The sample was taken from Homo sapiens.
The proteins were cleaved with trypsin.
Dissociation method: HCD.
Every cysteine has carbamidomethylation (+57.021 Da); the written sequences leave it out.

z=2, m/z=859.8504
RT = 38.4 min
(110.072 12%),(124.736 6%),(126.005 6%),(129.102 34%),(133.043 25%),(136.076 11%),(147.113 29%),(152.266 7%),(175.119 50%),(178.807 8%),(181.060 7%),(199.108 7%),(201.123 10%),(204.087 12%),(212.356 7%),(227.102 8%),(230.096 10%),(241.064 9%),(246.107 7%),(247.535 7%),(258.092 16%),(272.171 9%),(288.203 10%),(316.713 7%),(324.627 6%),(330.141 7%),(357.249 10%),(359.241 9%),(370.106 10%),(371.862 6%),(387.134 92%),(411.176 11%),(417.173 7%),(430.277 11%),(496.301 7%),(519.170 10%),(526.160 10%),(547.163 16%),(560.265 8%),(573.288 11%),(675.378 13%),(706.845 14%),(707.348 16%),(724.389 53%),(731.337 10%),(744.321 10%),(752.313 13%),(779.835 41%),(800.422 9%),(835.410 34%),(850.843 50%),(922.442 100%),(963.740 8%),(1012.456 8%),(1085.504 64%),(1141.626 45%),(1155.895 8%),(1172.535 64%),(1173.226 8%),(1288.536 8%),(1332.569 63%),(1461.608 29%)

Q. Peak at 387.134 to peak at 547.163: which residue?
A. The match is cysteine (C) with carbamidomethylation: gap 160.029, residue mass 160.031.

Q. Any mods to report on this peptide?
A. No, none.

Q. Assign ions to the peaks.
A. 175.119 (y1+), 288.203 (y2+), 359.241 (y3+), 430.277 (y4+), 675.378 (y7+), 835.410 (y8+), 922.442 (y9+), 1085.504 (y10+), 1172.535 (y11+), 1332.569 (y12+), 1461.608 (y13+), 779.835 (y14++), 258.092 (b2+), 387.134 (b3+), 547.163 (b4+), 133.043 (a1+), 230.096 (a2+), 519.170 (a4+), 850.843 (p-H2O++), 199.108 (internal-PE-CO), 227.102 (internal-PE), 246.107 (internal-SSA), 136.076 (Y immonium)

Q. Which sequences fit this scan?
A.
1. CPECSYSCSSAAALR - firm, 99%